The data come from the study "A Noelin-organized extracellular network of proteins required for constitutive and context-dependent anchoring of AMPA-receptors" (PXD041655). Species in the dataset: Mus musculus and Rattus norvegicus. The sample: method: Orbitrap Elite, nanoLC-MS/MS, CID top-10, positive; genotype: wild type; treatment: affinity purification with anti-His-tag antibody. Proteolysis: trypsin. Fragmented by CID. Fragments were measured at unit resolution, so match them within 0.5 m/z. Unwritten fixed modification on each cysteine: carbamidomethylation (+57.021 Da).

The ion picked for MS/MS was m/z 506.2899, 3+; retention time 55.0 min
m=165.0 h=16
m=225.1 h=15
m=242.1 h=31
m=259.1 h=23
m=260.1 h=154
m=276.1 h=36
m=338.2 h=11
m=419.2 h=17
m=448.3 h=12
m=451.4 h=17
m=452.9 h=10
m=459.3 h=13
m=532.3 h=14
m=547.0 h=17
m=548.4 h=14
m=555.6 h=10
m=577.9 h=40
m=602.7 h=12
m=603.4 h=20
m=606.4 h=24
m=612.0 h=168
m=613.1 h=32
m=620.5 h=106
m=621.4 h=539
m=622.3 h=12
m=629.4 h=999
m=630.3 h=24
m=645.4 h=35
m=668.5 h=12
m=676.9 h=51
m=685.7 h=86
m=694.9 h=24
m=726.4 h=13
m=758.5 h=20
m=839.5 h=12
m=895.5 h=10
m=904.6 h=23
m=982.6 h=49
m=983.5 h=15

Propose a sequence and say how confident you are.
FQSHIIIRFDLK
ID confidence: 99%

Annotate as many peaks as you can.
242.1,y2-H2O
259.1,b2-NH3
260.1,y2
276.1,b2
577.9,y9++
620.5,b10-H2O++
621.4,y10++
629.4,b10++
685.7,y11++ or b11++
904.6,y7

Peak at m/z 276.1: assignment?
The peak at m/z 276.1 comes from b2, that is, the first 2 residues (FQ), charge 1+.

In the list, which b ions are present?
b2 and b10.

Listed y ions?
y2, y7, y9 and y10.

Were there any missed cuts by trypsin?
Missed cleavage count: 1; located after R8.